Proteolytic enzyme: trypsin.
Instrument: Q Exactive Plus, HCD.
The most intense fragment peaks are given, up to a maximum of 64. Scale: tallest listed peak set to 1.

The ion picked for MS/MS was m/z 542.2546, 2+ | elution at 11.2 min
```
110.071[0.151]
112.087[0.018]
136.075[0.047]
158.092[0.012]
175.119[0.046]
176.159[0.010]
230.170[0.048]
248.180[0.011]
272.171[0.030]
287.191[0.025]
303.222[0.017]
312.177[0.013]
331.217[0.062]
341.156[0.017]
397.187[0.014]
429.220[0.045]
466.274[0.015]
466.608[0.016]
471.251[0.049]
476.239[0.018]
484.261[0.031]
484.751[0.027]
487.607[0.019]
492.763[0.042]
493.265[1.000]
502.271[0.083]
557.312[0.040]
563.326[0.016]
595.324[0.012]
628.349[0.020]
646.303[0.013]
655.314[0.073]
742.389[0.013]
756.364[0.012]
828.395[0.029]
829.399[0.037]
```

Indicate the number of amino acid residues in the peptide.
Its length is 7 residues.

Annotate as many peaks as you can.
- y1 +R, 175.119
- b1 +[+229.1629]-T, 331.217
- b3 +PE, 557.312
- b4 +A, 628.349
- b5 +N, 742.389
- y1-NH3, 158.092
- y4-H3PO4, 429.220
- y6-H3PO4, 655.314
- a1, 303.222
- p-H3PO4++, 493.265
- immonium R-NH3, 112.087
- whole tag, 230.170

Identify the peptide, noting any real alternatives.
- [+229.1629]-TPEANS[+79.9663]R | 0.98

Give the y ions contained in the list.
y1.

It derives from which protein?
plus-end-directed kinesin ATPase (kif1b, A0AB32TD35), residues 1760 to 1766.

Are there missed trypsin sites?
No, none.

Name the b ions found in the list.
b1, b3, b4 and b5.